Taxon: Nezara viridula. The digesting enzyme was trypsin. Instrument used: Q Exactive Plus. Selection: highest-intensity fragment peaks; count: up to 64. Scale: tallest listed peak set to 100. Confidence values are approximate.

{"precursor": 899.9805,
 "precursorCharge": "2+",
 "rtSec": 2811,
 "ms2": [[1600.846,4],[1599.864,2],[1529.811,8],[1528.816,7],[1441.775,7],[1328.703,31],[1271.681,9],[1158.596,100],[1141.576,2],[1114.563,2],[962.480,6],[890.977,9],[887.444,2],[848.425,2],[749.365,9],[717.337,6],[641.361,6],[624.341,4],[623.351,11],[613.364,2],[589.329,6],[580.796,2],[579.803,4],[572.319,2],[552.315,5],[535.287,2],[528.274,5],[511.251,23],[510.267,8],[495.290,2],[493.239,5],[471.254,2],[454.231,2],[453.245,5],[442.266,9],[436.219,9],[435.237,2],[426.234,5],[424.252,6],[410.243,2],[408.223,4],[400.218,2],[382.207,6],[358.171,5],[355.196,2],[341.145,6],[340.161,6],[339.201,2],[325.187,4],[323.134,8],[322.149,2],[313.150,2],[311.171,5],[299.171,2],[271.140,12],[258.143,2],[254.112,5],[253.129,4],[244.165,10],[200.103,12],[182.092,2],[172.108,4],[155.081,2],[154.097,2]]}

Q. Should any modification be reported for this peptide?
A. Yes, the peptide has carbamidomethylation on C12.

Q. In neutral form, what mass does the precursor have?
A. Multiplying (m/z − 1.00728) by 2 gives a neutral mass of 1797.946 Da.

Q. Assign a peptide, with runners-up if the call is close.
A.
1. QAASLGLPVNVC[+57.0215]FPTPK (almost certain, 99%)

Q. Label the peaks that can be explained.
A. 1158.596 [y10] | 1328.703 [y12] | 511.251 [b6-NH3] | 271.140 [b3] | 200.103 [b2] | 623.351 [b7-H2O] | 244.165 [y2] | 890.977 [precursor-H2O 2+] | 442.266 [y4] | 1271.681 [y11] | 749.365 [y6] | 1529.811 [y14 iso1] | 510.267 [b6-H2O] | 1441.775 [y13] | 1528.816 [y14] | 340.161 [b4-H2O] | 341.145 [b4-NH3] | 589.329 [y5] | 962.480 [y8] | 641.361 [b7] | 424.252 [y4-H2O] | 717.337 [internal PVNVC[+57.0215]F] | 453.245 [b5-H2O] | 254.112 [b3-NH3] | 311.171 [internal PVN] | 528.274 [b6] | 358.171 [b4] | 172.108 [a2] | 579.803 [y10 2+] | 624.341 [b7-NH3] | 253.129 [b3-H2O] | 1599.864 [y15] | 848.425 [y7] | 258.143 [internal SLG] | 454.231 [b5-NH3] | 182.092 [b2-H2O] | 613.364 [a7] | 471.254 [b5] | 1141.576 [y10-NH3]

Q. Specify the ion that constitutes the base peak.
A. The signal at m/z 1158.596 corresponds to y10, namely the last 10 residues (PVNVCFPTPK), charge 1+.

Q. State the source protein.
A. N-acyl-aliphatic-L-amino acid amidohydrolase (NEZAVI_LOCUS5931, A0A9P0H5B7), residues 35 to 51.

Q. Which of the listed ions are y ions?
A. y2, y4, y5, y6, y7, y8, y10, y11, y12, y13, y14 and y15.